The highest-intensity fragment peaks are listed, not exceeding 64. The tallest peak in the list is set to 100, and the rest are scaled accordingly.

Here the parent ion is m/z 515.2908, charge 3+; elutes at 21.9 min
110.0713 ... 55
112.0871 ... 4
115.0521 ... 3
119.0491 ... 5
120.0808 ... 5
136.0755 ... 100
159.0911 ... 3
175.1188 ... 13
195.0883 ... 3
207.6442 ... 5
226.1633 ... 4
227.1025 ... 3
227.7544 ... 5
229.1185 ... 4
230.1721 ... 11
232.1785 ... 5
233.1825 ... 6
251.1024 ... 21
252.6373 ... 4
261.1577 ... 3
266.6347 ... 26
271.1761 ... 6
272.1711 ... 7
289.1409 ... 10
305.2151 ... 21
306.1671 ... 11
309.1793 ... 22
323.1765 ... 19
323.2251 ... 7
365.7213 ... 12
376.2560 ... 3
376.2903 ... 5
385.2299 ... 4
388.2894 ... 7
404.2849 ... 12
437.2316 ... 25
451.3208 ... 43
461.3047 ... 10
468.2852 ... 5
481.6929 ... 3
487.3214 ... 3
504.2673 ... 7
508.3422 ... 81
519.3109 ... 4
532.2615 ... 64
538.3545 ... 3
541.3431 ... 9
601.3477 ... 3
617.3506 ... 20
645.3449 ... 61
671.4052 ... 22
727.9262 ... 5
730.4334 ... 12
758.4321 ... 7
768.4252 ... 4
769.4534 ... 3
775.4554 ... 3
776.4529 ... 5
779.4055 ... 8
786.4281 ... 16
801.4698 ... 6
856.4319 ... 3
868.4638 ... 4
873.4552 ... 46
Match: [+304.2071]-ELGGPDYGK[+304.2071] (good, 85%); or none of these (speculative, 15%)
Mods: a TMTpro tag on the N-terminus and a TMTpro tag on K9
Calculated monoisotopic mass: 1542.8539 Da
Bonds covered: 4 of 8
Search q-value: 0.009
From protein: Pre-mRNA-splicing factor ISY1 homolog (ISY1, Q9ULR0)
Organism: Homo sapiens
Observed mass: 1542.851 Da
Stretches of unproven order: E1-P5
Peak identities:
Y immonium: 136.0755
y_1 2+: 226.1633
intact tag: 305.2151
y_1: 451.3208
y_2: 508.3422
y_3: 671.4052
b_5: 758.4321
y_4-H2O: 768.4252
y_4: 786.4281
b_6: 873.4552

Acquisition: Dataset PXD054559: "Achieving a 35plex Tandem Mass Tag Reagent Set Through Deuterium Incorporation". Sample organism: Homo sapiens. Sample details: material: cells. The proteins were cleaved with trypsin. For these spectra the fragmentation method was HCD.